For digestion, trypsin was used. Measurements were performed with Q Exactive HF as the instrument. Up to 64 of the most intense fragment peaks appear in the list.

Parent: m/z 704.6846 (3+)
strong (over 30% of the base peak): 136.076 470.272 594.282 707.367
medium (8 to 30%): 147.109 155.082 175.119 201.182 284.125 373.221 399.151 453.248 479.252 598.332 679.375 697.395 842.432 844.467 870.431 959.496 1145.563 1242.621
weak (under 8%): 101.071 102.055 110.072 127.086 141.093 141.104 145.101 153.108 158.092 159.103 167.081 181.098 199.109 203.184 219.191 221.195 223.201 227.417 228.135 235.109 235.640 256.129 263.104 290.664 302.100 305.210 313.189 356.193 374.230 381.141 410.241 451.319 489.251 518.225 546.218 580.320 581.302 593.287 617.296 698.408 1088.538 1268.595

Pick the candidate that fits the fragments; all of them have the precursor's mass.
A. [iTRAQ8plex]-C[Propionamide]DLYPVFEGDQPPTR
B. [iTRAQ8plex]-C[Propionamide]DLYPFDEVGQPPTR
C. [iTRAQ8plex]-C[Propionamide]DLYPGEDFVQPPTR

It is C, [iTRAQ8plex]-C[Propionamide]DLYPGEDFVQPPTR. A count of matched b and y ions gives 11 for A, 11 for B and 16 for C.

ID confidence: 90%
Assignments:
mz,ion
101.071,imm(Q)
102.055,imm(E)
127.086,internal PG-CO
136.076,imm(Y)
155.082,internal PG
158.092,y1-NH3+
175.119,y1+
181.098,internal PT-H2O
199.109,internal PT
228.135,internal VQ
235.109,internal DF-CO
235.640,y4++
263.104,internal DF
284.125,internal PGE
290.664,y5-H2O++
302.100,internal GED
356.193,y3-NH3+
373.221,y3+
399.151,internal PGED
453.248,y4-NH3+
470.272,y4+
479.252,b1+
546.218,internal PGEDF
580.320,y5-H2O+
581.302,y5-NH3+
594.282,b2+
598.332,y5+
679.375,a3+
697.395,y6+
707.367,b3+
844.467,y7+
870.431,b4+
959.496,y8+
1088.538,y9+
1145.563,y10+
1242.621,y11+
1268.595,b8+